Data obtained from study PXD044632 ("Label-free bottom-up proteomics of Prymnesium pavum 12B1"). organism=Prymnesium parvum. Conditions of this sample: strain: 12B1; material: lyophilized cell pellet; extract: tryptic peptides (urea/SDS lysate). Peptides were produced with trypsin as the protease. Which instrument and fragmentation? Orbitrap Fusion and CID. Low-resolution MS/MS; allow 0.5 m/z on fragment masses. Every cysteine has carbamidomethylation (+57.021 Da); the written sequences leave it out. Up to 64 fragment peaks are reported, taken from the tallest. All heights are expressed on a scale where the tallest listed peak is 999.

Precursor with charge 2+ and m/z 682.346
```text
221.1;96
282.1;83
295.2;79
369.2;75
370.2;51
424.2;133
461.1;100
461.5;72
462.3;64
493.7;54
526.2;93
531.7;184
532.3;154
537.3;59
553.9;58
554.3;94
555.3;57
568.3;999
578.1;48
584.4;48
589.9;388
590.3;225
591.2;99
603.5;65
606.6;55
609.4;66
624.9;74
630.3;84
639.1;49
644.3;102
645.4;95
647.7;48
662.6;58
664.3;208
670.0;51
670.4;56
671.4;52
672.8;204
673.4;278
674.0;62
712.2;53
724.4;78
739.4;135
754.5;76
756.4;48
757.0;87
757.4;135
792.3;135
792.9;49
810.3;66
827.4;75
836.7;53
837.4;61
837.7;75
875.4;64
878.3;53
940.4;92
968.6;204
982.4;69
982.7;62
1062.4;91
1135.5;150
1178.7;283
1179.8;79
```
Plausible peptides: {"DIPEVAMALYNK": "99%"}
Mods: none; Molecular formula: C61H98N14O19S; Bonds covered: 7 of 11; Source protein: Uncharacterized protein (AB1Y20_001598, A0AB34K876); Position in protein: 683-694; Observed mass: 1362.677 Da; Order not shown by the fragments: P3-V5, Y10-K12
Identified fragments:
y10^2: 568.3
prec-H2O^2: 673.4
y5-H2O: 590.3
y10: 1135.5
y6: 739.4
y3: 424.2
y5-H2O M+1: 591.2
b5: 554.3
b9: 940.4
b8: 827.4
y11^2: 624.9
y4: 537.3
b7: 756.4